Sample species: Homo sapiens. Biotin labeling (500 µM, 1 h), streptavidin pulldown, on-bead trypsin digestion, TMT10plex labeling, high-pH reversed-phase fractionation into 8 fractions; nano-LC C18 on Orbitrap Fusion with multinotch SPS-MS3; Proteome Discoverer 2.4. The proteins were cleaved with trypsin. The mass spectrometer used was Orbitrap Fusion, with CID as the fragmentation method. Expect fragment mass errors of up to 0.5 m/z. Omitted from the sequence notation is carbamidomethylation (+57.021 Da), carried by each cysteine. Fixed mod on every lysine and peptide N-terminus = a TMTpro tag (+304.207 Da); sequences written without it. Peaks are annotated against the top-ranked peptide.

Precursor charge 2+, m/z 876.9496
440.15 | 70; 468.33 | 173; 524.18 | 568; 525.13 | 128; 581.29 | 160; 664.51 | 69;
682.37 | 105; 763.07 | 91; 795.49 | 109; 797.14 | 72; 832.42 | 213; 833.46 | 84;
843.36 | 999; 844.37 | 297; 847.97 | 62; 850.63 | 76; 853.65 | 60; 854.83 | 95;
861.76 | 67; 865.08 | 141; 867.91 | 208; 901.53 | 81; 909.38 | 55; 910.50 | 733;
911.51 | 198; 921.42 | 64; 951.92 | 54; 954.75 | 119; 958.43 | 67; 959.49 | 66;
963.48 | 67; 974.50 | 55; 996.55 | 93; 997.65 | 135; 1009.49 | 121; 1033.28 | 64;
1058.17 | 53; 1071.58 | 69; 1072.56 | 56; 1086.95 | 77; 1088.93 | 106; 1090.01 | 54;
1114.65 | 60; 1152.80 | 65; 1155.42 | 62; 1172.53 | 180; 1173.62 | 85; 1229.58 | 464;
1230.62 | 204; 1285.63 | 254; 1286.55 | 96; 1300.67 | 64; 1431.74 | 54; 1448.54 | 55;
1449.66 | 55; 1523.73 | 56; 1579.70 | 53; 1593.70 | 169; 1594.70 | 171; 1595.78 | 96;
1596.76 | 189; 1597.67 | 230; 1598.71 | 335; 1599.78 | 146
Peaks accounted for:
  524.18 y4+
  843.36 y7+
  958.43 y8+
  1071.58 y9+
  1172.53 y10+
  1285.63 y11+
  468.33 b1+
  581.29 b2+
  682.37 b3+
  795.49 b4+
  910.50 b5+
  1114.65 b7+
  1229.58 b8+
  1300.67 b9+
  1431.74 b10+
  1155.42 y10-NH3+
  664.51 b3-H2O+
  440.15 a1+
  867.91 precursor-H2O++
  525.13 y4+ M+1
  844.37 y7+ M+1
  911.51 b5+ M+1
  1072.56 y9+ M+1
  1173.62 y10+ M+1
  1230.62 b8+ M+1
  1286.55 y11+ M+1
Ranking: {"YLTLDGFDAMFR": "99%"}
Modified residues: only the fixed ones
Calculated monoisotopic mass: 1751.8877 Da
Error: -1.8 ppm
Matched intensity: 59%
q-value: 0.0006
Source protein: Cytoplasmic FMR1-interacting protein 1 (CYFIP1, Q7L576)
Residues: 815-826